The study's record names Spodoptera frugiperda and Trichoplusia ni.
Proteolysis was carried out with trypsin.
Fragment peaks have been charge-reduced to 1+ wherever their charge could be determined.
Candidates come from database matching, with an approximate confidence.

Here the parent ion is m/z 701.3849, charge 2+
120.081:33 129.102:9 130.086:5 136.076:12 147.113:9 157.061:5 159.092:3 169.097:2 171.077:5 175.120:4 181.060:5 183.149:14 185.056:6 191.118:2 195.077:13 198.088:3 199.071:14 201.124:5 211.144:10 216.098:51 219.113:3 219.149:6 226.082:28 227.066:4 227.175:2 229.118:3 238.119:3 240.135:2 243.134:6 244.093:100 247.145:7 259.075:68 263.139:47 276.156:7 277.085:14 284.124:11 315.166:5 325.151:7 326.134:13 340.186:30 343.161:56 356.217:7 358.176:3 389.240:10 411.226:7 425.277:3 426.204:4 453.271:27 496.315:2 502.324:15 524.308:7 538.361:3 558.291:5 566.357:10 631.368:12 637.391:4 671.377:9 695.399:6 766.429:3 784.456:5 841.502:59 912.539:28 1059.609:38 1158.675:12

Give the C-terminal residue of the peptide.
K, that is, lysine.

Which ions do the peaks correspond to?
b2 (244.093), y7 (841.502), b3 (343.161), a2 (216.098), y9 (1059.609), immonium F (120.081), int(PIE) (340.186), b2-H2O (226.082), y8 (912.539), int(PIEL) (453.271), y4 (502.324), int(PI-CO) (183.149), b3-NH3 (326.134), y10 (1158.675), y5 (631.368), int(PIELL) (566.357), int(PI) (211.144), y3 (389.240), y1-H2O (129.102), y1 (147.113), int(VF) (247.145), b3-H2O (325.151), int(APIE) (411.226), y2 (276.156), int(IEL) (356.217), int(VF-CO) (219.149), int(IE) (243.134), int(PIELLE) (695.399), int(EV-CO) (201.124), a3 (315.166), y1-NH3 (130.086), b2-NH3 (227.066), int(EV) (229.118), int(FA) (219.113), int(LL) (227.175), int(AP) (169.097), int(FA-CO) (191.118)

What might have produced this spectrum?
{"NEVFAPIELLEK": "99%"}

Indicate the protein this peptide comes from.
3-hydroxyacyl-CoA dehydrogenase (SFRICE_009004, A0A2H1WMB9, Spodoptera frugiperda), residues 275 to 286; it is shared, with other genes numbering 1.

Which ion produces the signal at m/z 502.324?
The m/z 502.324 peak is y4, meaning the last 4 residues (LLEK), charge 1+.

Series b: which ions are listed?
b2 and b3.

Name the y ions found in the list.
y1, y2, y3, y4, y5, y7, y8, y9 and y10.